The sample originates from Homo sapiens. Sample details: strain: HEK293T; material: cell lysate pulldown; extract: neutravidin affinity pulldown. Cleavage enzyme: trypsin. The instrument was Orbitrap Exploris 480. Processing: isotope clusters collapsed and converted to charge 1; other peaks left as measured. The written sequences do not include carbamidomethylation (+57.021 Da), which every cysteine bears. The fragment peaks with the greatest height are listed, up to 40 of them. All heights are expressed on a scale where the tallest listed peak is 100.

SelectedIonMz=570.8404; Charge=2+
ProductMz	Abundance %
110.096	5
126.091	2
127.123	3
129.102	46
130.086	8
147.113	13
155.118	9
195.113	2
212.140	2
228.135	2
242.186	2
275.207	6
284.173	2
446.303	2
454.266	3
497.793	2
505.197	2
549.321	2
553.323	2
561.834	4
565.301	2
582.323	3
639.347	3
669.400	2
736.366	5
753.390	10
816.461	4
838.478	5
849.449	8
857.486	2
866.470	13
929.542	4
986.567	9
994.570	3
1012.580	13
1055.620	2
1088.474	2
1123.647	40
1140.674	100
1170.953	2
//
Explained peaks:
147.113 y1
275.207 y2
816.461 y7
929.542 y8
986.567 y9
155.118 b1
212.140 b2
454.266 b4
582.323 b5
639.347 b6
753.390 b7
866.470 b8
994.570 b9
497.793 b9(2+)
129.102 y1-18
130.086 y1-17
195.113 b2-17
565.301 b5-17
736.366 b7-17
849.449 b8-17
127.123 a1
838.478 a8
561.834 parent-18(2+)
1140.674 parent
Candidate peptides: {"[Delta:H(2)C(2)]-KGLEQGNLKK": 0.60, "something else": 0.40}